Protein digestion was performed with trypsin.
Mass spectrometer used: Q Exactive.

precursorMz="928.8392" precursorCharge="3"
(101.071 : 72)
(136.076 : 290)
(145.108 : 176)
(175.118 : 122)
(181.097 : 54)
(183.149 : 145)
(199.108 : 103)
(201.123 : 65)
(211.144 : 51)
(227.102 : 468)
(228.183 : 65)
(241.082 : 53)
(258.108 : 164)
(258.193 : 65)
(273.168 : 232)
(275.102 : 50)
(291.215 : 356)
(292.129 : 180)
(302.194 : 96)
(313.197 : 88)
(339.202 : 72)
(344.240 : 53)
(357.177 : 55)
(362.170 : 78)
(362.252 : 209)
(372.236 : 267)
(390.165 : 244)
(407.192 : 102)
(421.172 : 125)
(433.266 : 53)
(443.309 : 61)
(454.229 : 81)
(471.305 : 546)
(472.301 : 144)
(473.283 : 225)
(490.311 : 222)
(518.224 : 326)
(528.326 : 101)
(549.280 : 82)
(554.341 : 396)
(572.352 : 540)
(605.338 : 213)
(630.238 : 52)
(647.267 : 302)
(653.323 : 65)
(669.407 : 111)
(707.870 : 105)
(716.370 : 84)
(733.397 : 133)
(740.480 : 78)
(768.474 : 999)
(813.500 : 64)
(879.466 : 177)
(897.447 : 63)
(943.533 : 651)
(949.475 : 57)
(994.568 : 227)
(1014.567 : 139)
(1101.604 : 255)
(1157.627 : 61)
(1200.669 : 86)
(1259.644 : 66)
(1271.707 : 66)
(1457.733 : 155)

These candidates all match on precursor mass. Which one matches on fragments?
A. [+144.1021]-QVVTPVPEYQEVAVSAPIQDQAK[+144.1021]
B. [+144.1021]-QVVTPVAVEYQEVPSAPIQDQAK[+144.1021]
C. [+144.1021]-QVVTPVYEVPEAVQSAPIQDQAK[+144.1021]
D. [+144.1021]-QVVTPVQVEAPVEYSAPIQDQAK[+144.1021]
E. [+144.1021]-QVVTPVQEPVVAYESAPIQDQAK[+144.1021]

(A)

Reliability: 0.99
Labelled peaks: Q immonium 101.071; Y immonium 136.076; cleaved tag 145.108; internal TP-H2O 181.097; internal PI-CO 183.149; internal TP 199.108; internal VT 201.123; internal PI 211.144; internal PE 227.102; internal QE 258.108; b1 273.168; y1 291.215; internal YQ 292.129; internal PIQ 339.202; a2 344.240; internal QEV 357.177; y2 362.252; b2 372.236; internal PEY 390.165; internal EYQ 421.172; a3 443.309; internal PIQD 454.229; b3 471.305; y3-H2O 472.301; y3-NH3 473.283; y3 490.311; internal PEYQ 518.224; b4-H2O 554.341; b4 572.352; y4 605.338; internal PEYQE 647.267; internal PIQDQA 653.323; b5 669.407; y5-NH3 716.370; y5 733.397; a6 740.480; b6 768.474; y7 943.533; b8 994.568; y8 1014.567; y9 1101.604; b9 1157.627; y10 1200.669; y11 1271.707